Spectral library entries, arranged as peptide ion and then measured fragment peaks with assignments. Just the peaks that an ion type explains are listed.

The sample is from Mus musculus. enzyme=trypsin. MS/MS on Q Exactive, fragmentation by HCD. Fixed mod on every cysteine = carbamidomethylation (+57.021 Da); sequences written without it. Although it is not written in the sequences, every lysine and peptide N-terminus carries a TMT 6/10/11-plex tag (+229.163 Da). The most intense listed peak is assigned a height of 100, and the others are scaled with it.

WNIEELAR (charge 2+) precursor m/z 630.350
102.055 <18> <imm(E)>
112.087 <9> <imm(R-NH3)>
158.092 <18> <y1-NH3+>
175.119 <75> <y1+>
229.129 <14> <y2-NH3+>
230.170 <100> <cleaved tag>
246.155 <6> <y2+>
342.213 <5> <y3-NH3+>
359.239 <20> <y3+>
372.177 <4> <internal IEE>
388.254 <8> <a1+>
416.248 <13> <b1+>
488.282 <18> <y4+>
530.291 <28> <b2+>
615.380 <10> <a3+>
617.324 <5> <y5+>
643.375 <20> <b3+>
730.407 <7> <y6+>
772.417 <29> <b4+>
827.423 <7> <y7-NH3+>
844.450 <16> <y7+>
873.464 <10> <a5+>
901.459 <44> <b5+>
1014.542 <12> <b6+>
Posterior probability: 99%